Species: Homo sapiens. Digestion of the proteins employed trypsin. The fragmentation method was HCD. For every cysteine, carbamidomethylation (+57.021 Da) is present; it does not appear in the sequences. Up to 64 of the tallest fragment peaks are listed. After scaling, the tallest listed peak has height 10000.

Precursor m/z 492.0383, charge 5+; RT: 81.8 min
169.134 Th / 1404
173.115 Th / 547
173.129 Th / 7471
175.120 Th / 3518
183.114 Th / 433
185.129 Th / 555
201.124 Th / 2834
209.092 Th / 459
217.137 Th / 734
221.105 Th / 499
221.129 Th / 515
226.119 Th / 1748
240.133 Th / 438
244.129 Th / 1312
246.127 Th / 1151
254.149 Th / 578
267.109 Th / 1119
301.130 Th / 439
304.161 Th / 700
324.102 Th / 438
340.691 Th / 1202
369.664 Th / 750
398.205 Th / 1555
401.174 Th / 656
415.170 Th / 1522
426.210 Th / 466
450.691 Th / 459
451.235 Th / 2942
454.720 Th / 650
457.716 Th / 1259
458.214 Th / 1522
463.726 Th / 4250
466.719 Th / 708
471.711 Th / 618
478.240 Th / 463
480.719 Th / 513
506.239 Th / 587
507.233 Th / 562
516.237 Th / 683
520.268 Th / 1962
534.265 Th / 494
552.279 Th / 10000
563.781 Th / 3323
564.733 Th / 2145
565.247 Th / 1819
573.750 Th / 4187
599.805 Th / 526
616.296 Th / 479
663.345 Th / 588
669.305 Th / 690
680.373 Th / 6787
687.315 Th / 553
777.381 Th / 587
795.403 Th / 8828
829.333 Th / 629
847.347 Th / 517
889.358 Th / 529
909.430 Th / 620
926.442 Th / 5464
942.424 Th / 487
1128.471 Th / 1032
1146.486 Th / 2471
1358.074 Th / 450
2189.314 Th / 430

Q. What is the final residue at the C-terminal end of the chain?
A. Arginine, symbol R.

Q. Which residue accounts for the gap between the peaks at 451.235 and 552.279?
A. Peak-to-peak difference 101.044; matches threonine (T), residue mass 101.048.

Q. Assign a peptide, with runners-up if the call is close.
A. EKEHYCLADLASLMDKTFER (prob. 99%)

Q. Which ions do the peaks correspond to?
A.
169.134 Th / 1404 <?>
173.115 Th / 547 <?>
173.129 Th / 7471 <internal SL-CO>
175.120 Th / 3518 <y1>
183.114 Th / 433 <internal SL-H2O>
185.129 Th / 555 <internal LA>
201.124 Th / 2834 <internal SL>
209.092 Th / 459 <?>
217.137 Th / 734 <?>
221.105 Th / 499 <?>
221.129 Th / 515 <?>
226.119 Th / 1748 <y3(2+)>
240.133 Th / 438 <b2-H2O>
244.129 Th / 1312 <internal DK>
246.127 Th / 1151 <?>
254.149 Th / 578 <?>
267.109 Th / 1119 <internal EH>
301.130 Th / 439 <internal HY>
304.161 Th / 700 <y2>
324.102 Th / 438 <internal YC>
340.691 Th / 1202 <y5(2+)>
369.664 Th / 750 <?>
398.205 Th / 1555 <y6(2+)>
401.174 Th / 656 <?>
415.170 Th / 1522 <b6-H2O(2+)>
426.210 Th / 466 <?>
450.691 Th / 459 <?>
451.235 Th / 2942 <y3>
454.720 Th / 650 <y7-H2O(2+)>
457.716 Th / 1259 <?>
458.214 Th / 1522 <?>
463.726 Th / 4250 <y7(2+)>
466.719 Th / 708 <?>
471.711 Th / 618 <b7-H2O(2+)>
478.240 Th / 463 <?>
480.719 Th / 513 <b7(2+)>
506.239 Th / 587 <b4-H2O>
507.233 Th / 562 <b8-H2O(2+)>
516.237 Th / 683 <b8(2+)>
520.268 Th / 1962 <y8(2+)>
534.265 Th / 494 <y4-H2O>
552.279 Th / 10000 <y4>
563.781 Th / 3323 <y9(2+)>
564.733 Th / 2145 <?>
565.247 Th / 1819 <?>
573.750 Th / 4187 <b9(2+)>
599.805 Th / 526 <?>
616.296 Th / 479 <?>
663.345 Th / 588 <y5-NH3>
669.305 Th / 690 <?>
680.373 Th / 6787 <y5>
687.315 Th / 553 <b5>
777.381 Th / 587 <y6-H2O>
795.403 Th / 8828 <y6>
829.333 Th / 629 <b6-H2O>
847.347 Th / 517 <b6>
889.358 Th / 529 <?>
909.430 Th / 620 <?>
926.442 Th / 5464 <y7>
942.424 Th / 487 <b7-H2O>
1128.471 Th / 1032 <b9-H2O>
1146.486 Th / 2471 <b9>
1358.074 Th / 450 <?>
2189.314 Th / 430 <?>

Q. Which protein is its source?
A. Small ribosomal subunit protein mS27 (MRPS27, Q92552), residues 44 to 63.

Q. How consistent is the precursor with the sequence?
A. Taking 492.0375 as the calculated m/z, the error equals +1.6 ppm.